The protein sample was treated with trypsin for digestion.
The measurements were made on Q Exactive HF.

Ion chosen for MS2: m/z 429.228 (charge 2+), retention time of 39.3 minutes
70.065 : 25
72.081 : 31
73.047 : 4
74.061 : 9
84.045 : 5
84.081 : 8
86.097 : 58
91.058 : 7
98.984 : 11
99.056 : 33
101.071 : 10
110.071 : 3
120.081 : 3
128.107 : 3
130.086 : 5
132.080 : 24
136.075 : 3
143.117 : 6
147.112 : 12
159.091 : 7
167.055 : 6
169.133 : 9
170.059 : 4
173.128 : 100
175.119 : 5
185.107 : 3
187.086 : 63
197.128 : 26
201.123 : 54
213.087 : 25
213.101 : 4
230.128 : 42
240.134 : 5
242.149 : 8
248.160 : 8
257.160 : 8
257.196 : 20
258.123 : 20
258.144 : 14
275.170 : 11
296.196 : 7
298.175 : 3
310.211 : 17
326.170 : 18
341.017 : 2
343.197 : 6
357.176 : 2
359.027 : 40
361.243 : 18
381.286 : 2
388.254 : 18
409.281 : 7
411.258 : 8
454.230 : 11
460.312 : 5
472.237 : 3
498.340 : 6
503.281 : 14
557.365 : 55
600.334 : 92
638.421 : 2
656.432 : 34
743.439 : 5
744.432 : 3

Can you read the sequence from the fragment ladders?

For precursor m/z 429.228 and charge 2+: neutral mass 856.441 Da.

Beginning at water plus a proton (19.018), read the y ions from the C-terminus:
y1 147.112: +128.094 = K
y2 275.170: +128.058 = Q
y3 388.254: +113.084 = L/I
y4 503.281: +115.027 = D
y5 600.334: +97.053 = P
MH+ minus the last y ion: 257.11 = possibly A + W, or E + Q (order not shown)

Sequence with mass gaps: [257.11]PDLQK. Read L as L or I.

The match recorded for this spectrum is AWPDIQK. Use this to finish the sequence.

257.11 Da is AW, whose residues add up to 257.116.
Calculated mass 856.444 Da; observed 856.441 Da.

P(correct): 0.99
Peak annotations: 147.11: y1; 275.17: y2; 388.25: y3; 503.28: y4; 600.33: y5; 258.12: b2; 130.09: y1-17; 257.16: y2-18; 258.14: y2-17; 230.13: a2; 326.17: internal-PDI; 357.18: internal-DIQ; 454.23: internal-PDIQ; 70.07: immonium P; 84.05: immonium Q-17; 84.08: immonium K-17; 86.10: immonium L/I; 101.07: immonium Q; 159.09: immonium W
Looks chimeric with: TVVPVLTK [z=2] - 201.12: b2; 248.16: y2; 361.24: y3; 460.31: y4; 557.37: y5; 656.43: y6